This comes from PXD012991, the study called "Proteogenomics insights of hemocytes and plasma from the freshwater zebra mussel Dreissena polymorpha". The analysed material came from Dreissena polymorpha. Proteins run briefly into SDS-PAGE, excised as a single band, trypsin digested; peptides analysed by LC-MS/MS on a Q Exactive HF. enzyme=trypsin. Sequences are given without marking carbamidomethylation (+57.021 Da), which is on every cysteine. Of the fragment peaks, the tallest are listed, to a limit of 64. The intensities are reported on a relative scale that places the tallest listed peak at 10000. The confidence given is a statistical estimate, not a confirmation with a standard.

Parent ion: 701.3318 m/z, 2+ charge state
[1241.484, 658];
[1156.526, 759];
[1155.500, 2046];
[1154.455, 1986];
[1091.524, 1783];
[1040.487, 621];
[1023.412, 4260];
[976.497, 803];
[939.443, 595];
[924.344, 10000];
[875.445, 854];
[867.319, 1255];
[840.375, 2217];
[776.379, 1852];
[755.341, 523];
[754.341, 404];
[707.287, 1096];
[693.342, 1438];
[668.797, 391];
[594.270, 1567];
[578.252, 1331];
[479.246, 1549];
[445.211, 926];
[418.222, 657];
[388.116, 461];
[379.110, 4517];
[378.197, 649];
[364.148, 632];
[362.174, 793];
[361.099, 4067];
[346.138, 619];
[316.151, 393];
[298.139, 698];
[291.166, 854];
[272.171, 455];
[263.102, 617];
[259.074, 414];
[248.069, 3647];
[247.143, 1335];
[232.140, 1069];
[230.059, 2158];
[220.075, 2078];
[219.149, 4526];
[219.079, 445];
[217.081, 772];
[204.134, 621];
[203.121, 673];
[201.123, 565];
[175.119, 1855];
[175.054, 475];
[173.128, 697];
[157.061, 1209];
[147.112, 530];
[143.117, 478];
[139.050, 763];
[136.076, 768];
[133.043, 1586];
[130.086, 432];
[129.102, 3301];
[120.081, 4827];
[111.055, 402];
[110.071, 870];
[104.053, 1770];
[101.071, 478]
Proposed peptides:
  VFDTVM[Oxidation]VDTSSGK	secure, 99%
Calculated monoisotopic mass: 1400.6493 Da | Precursor error: -0.2 ppm | Bonds covered: 11 of 12
Peak annotations:
m/z 104.053: imm. M
m/z 120.081: imm. F
m/z 129.102: y1-H2O
m/z 130.086: y1-NH3
m/z 147.112: y1
m/z 204.134: y2
m/z 219.149: a2
m/z 247.143: b2
m/z 291.166: y3
m/z 298.139: internal DTV-H2O
m/z 316.151: internal DTV
m/z 346.138: internal FDT-H2O
m/z 362.174: b3
m/z 364.148: internal FDT
m/z 378.197: y4
m/z 445.211: b4-H2O
m/z 479.246: y5
m/z 594.270: y6
m/z 693.342: y7
m/z 776.379: y8-CH4SO
m/z 840.375: y8
m/z 875.445: y9-CH4SO
m/z 939.443: y9
m/z 976.497: y10-CH4SO
m/z 1040.487: y10
m/z 1091.524: y11-CH4SO